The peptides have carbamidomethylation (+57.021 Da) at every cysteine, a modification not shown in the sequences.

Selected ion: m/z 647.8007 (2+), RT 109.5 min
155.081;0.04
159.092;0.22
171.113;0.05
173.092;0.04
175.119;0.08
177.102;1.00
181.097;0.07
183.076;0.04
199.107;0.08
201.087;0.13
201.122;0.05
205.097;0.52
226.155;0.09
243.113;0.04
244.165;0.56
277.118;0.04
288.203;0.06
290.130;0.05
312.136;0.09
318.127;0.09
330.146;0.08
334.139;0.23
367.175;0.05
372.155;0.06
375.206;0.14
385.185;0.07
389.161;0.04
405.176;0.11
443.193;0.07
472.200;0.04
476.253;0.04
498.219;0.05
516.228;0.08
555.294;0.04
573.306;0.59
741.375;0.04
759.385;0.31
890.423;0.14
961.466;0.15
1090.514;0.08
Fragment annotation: [(244.165, "y2"), (375.206, "y3"), (476.253, "y4"), (573.306, "y5"), (759.385, "y6"), (890.423, "y7"), (961.466, "y8"), (1090.514, "y9"), (205.097, "b2"), (334.139, "b3"), (405.176, "b4"), (226.155, "y2-H2O"), (555.294, "y5-H2O"), (741.375, "y6-H2O"), (177.102, "a2"), (171.113, "PT-CO internal"), (173.092, "EA-CO internal"), (181.097, "PT-H2O internal"), (183.076, "EA-H2O internal"), (199.107, "PT internal"), (201.087, "EA internal"), (277.118, "FE internal"), (290.130, "MW-CO internal"), (312.136, "PTM-H2O internal"), (318.127, "MW internal"), (330.146, "PTM internal"), (367.175, "WPT-H2O internal"), (385.185, "WPT internal"), (389.161, "AMW internal"), (516.228, "MWPT internal"), (159.092, "immonium W")]
Sequence: GFEAMWPTMPK - 0.99
Modifications: none; Precursor error: -1.4 ppm; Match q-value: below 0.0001; From protein: 4-carboxymuconolactone decarboxylase, putative (SPO2768, Q5LPT1); Location: 37-47; Protein's organism: Ruegeria pomeroyi

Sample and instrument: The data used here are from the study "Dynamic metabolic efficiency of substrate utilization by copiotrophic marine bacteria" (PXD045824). The study's record names Alteromonas macleodii and Ruegeria pomeroyi DSS-3. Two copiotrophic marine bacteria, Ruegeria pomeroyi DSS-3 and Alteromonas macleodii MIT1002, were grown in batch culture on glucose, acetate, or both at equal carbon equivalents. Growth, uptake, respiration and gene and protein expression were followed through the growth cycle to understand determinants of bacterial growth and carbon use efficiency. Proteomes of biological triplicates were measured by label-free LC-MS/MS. Experimental condition: strain: DSS-3; material: cells; medium: acetate. The peptides come from proteins digested with trypsin. The spectra were recorded on Orbitrap Fusion.